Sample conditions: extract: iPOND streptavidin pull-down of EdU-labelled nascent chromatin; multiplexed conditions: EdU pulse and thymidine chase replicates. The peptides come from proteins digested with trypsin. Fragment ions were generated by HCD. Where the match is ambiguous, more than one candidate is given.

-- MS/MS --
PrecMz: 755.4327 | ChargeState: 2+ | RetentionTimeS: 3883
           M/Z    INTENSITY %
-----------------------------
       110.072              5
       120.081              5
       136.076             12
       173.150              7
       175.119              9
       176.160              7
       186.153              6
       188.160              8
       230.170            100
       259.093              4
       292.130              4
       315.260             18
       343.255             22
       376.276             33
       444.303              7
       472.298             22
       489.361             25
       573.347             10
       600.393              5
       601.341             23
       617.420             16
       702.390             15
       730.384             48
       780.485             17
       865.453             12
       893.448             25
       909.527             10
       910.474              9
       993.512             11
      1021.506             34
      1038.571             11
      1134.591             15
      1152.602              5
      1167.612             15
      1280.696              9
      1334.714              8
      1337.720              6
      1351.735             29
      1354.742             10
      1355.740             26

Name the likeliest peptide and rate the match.
(tmt)-LEEEYQLK(tmt)
Conf.: 0.99

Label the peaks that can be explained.
136.076 imm(Y); 230.170 tag ion; 259.093 int. EE; 292.130 int. YQ; 315.260 a1; 343.255 b1; 376.276 y1; 444.303 a2; 472.298 b2; 489.361 y2; 573.347 a3; 600.393 y3-NH3; 601.341 b3; 617.420 y3; 702.390 a4; 730.384 b4; 780.485 y4; 865.453 a5; 893.448 b5; 909.527 y5; 993.512 a6; 1021.506 b6; 1038.571 y6; 1134.591 b7; 1167.612 y7

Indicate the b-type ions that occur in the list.
b1, b2, b3, b4, b5, b6 and b7.